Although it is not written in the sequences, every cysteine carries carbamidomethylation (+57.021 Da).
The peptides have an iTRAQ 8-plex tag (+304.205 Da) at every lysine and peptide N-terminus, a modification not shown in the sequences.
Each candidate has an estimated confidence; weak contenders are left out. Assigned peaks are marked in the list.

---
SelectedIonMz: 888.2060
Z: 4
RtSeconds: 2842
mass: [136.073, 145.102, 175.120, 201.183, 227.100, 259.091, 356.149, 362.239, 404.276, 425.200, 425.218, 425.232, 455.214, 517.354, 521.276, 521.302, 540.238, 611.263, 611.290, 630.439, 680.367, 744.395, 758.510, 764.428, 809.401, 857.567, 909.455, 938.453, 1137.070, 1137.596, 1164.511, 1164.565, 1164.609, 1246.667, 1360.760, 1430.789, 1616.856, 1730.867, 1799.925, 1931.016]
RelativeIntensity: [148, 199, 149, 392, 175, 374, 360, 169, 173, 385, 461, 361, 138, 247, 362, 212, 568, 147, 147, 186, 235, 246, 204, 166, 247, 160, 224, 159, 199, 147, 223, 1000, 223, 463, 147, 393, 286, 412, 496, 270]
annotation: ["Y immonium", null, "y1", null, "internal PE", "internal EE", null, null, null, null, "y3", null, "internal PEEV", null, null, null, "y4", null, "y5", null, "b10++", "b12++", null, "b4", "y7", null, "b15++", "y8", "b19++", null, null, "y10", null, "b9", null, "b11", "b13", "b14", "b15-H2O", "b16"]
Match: TDSRPSIANLAGENSIIDNLPEEVVAN[Deamidated]SYR
Posterior probability: 0.98
Chemical formula: C144[13C]7H245N42[15N]O55
Matched intensity: 62%
Cleavages seen: 17 of 29
Residues the ladder does not order: T1-R4, P5-N9, I17-N19, P21-E22, S28-Y29

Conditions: The sample material stems from Arachis hypogaea. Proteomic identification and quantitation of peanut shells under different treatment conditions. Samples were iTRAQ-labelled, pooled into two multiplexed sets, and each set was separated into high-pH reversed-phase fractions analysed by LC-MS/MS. Sample details: run type: fraction series; material: shell; extract: high-pH reversed-phase peptide fraction; itraq channels: mixed treatment conditions. Protein digestion was performed with trypsin. The data come from TripleTOF 5600.